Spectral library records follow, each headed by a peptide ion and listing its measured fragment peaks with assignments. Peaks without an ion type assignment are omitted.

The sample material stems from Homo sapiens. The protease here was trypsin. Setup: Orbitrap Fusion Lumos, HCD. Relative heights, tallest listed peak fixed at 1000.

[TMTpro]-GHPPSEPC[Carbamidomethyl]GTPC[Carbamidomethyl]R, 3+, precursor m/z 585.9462
- 110.071 = 77 "imm H"
- 157.097 = 20 "PS-CO internal"
- 167.118 = 22 "PP-CO internal"
- 175.119 = 78 "y(1)"
- 185.092 = 28 "PS internal"
- 195.112 = 20 "PP internal"
- 230.095 = 24 "PC[Carbamidomethyl]-CO internal"
- 250.151 = 131 "b(2)²⁺"
- 258.090 = 47 "PC[Carbamidomethyl] internal"
- 282.144 = 63 "PPS internal"
- 296.124 = 63 "PSE-H2O internal"
- 298.677 = 65 "b(3)²⁺"
- 305.214 = 21 "whole tag"
- 314.134 = 61 "PSE internal"
- 362.236 = 222 "b(1)"
- 381.714 = 57 "b(5)-H2O²⁺"
- 390.720 = 53 "b(5)²⁺"
- 411.187 = 209 "PPSE internal"
- 415.175 = 105 "y(3)-NH3"
- 424.181 = 161 "y(7)²⁺"
- 432.202 = 114 "y(3)"
- 446.235 = 52 "b(6)-H2O²⁺"
- 455.241 = 186 "b(6)²⁺"
- 471.300 = 445 "a(2)"
- 499.295 = 1000 "b(2)"
- 533.250 = 23 "y(4)"
- 580.744 = 125 "y(10)²⁺"
- 590.271 = 127 "y(5)"
- 620.265 = 37 "y(11)-H2O²⁺"
- 629.271 = 561 "y(11)²⁺"
- 662.820 = 21 "b(10)²⁺"
- 750.301 = 154 "y(6)"
- 830.331 = 26 "y(7)-NH3"
- 847.354 = 781 "y(7)"
- 881.478 = 23 "a(6)"
- 909.473 = 48 "b(6)"
- 958.386 = 37 "y(8)-H2O"
- 976.397 = 103 "y(8)"
- 1045.418 = 27 "y(9)-H2O"
- 1063.427 = 215 "y(9)"
- 1142.471 = 28 "y(10)-H2O"
- 1160.480 = 411 "y(10)"
- 1239.522 = 21 "y(11)-H2O"
- 1257.533 = 211 "y(11)"
Estimated confidence: near certain

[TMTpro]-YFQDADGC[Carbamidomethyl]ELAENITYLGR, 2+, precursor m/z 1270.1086
- 175.119 = 110 "y(1)"
- 232.140 = 129 "y(2)"
- 305.214 = 148 "whole tag"
- 345.223 = 59 "y(3)"
- 440.283 = 263 "a(1)"
- 468.278 = 574 "b(1)"
- 508.288 = 100 "y(4)"
- 587.352 = 72 "a(2)"
- 609.335 = 169 "y(5)"
- 615.346 = 168 "b(2)"
- 722.421 = 91 "y(6)"
- 743.405 = 166 "b(3)"
- 836.461 = 229 "y(7)"
- 858.431 = 462 "b(4)"
- 929.469 = 149 "b(5)"
- 965.505 = 91 "y(8)"
- 1036.541 = 134 "y(9)"
- 1037.542 = 147 "y(9) isotope"
- 1044.495 = 446 "b(6)"
- 1101.520 = 69 "b(7)"
- 1102.516 = 77 "b(7) isotope"
- 1149.625 = 157 "y(10)"
- 1150.629 = 175 "y(10) isotope"
- 1261.603 = 143 "parent-NH3²⁺"
- 1262.098 = 293 "parent-NH3²⁺ isotope"
- 1278.665 = 83 "y(11)"
- 1279.669 = 92 "y(11) isotope"
- 1390.589 = 144 "b(9)"
- 1438.696 = 67 "y(12)"
- 1495.719 = 697 "y(13)"
- 1496.722 = 1000 "y(13) isotope"
- 1610.746 = 84 "y(14)"
- 1611.749 = 139 "y(14) isotope"
- 1681.780 = 299 "y(15)"
- 1682.785 = 539 "y(15) isotope"
- 1796.809 = 100 "y(16)"
- 1797.811 = 209 "y(16) isotope"
Estimated confidence: near certain